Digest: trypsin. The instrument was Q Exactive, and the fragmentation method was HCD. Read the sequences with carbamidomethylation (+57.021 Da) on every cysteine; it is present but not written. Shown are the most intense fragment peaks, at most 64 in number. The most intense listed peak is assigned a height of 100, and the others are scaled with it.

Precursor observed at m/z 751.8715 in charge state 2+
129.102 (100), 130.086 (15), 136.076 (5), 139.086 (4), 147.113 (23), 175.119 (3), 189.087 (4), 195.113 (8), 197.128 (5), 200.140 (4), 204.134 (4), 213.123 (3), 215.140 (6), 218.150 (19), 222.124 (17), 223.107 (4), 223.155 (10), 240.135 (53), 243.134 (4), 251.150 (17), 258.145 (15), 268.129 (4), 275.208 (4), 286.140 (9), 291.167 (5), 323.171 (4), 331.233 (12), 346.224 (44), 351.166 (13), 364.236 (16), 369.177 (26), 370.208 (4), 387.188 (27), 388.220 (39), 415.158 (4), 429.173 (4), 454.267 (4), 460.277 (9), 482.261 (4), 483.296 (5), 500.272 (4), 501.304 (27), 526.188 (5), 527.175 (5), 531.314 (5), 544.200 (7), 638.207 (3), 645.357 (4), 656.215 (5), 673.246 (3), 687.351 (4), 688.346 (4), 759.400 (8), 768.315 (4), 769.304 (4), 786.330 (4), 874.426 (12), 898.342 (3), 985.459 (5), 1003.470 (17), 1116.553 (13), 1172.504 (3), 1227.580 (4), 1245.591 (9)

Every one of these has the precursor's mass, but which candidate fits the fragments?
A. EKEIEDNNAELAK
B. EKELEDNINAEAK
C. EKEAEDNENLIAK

A
The b and y ions that match come to 16 for A, 12 for B and 9 for C.

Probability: 99%
Ion assignments:
* 129.102 = y1-H2O
* 130.086 = y1-NH3
* 147.113 = y1
* 200.140 = y2-H2O
* 215.140 = internal EI-CO
* 218.150 = y2
* 240.135 = b2-H2O
* 243.134 = internal EI
* 258.145 = b2
* 331.233 = y3
* 369.177 = b3-H2O
* 387.188 = b3
* 415.158 = internal DNNA
* 429.173 = internal NNAE
* 460.277 = y4
* 482.261 = b4-H2O
* 500.272 = b4
* 531.314 = y5
* 645.357 = y6
* 687.351 = y12^2
* 759.400 = y7
* 874.426 = y8
* 985.459 = y9-H2O
* 1003.470 = y9
* 1116.553 = y10
* 1172.504 = b10
* 1227.580 = y11-H2O
* 1245.591 = y11